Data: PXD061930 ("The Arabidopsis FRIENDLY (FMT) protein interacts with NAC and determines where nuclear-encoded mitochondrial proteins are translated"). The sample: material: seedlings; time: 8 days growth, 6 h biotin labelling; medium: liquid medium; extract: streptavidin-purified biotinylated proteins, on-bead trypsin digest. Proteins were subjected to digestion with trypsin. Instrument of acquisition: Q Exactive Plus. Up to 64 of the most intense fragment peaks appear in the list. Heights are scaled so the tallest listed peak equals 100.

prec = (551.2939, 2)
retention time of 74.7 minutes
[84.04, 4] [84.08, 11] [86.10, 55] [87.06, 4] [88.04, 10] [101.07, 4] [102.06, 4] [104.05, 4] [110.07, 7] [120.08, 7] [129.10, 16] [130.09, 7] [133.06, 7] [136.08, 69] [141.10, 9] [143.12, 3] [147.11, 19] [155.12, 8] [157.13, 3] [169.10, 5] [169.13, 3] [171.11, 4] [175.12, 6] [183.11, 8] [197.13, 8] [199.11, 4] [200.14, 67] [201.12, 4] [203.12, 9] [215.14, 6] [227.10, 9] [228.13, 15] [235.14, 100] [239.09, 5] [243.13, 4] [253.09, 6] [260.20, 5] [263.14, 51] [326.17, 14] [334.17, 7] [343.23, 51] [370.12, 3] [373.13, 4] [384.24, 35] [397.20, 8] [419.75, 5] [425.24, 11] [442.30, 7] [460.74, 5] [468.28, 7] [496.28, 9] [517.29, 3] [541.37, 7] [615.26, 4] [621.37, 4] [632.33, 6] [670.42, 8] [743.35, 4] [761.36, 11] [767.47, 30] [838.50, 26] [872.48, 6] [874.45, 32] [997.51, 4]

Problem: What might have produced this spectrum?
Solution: {"NILEDQELK": "confident, 99%"}

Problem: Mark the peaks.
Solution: immonium E-H2O (84.04), immonium K-NH3 (84.08), immonium L/I (86.10), a1 (87.06), immonium D (88.04), immonium Q (101.07), immonium E (102.06), y1-H2O (129.10), y1-NH3 (130.09), y1 (147.11), a2 (200.14), b2 (228.13), y2 (260.20), internal EDQ (373.13), y4 (517.29), y5 (632.33), y6-H2O (743.35), y6 (761.36), y7 (874.45)
Another precursor seems to contribute: YVAPEVVPVK/2 at m/z 550.82, with b2 (263.14), b3 (334.17), y3 (343.23), y4 (442.30), y5 (541.37), y6 (670.42), y7 (767.47), y8 (838.50)